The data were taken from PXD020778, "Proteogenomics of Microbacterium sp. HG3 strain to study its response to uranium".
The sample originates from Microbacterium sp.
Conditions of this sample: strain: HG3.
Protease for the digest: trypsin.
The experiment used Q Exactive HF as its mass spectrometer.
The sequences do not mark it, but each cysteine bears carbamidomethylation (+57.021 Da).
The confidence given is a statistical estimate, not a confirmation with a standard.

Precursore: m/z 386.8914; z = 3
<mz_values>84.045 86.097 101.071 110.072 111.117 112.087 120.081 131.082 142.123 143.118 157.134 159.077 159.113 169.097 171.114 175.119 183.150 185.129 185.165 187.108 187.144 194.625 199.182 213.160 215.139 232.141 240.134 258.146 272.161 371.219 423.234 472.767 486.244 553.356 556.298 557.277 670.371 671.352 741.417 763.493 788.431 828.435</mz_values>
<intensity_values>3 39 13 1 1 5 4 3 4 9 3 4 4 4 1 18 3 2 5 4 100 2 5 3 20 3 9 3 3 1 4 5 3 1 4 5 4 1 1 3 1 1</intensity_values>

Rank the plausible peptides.
TLVSALADGRR
Confidence in the match: 0.98

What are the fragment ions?
175.119 → y1
194.625 → y3^2+
423.234 → y8^2+
472.767 → y9^2+
215.139 → b2
371.219 → y3-NH3
486.244 → y4-NH3
556.298 → y5-H2O
557.277 → y5-NH3
670.371 → y6-NH3
187.144 → a2
131.082 → int. SA-CO
157.134 → int. AL-CO
159.077 → int. SA
159.113 → int. VS-CO
169.097 → int. VS-H2O
185.129 → int. AL
185.165 → int. LV-CO
187.108 → int. VS
213.160 → int. LV
240.134 → int. VSA-H2O
258.146 → int. VSA
272.161 → int. SAL
86.097 → imm L/I
112.087 → imm R-NH3

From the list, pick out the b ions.
b2.

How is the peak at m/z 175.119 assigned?
m/z 175.119 is identified as y1, representing the last residue (R), charge 1+.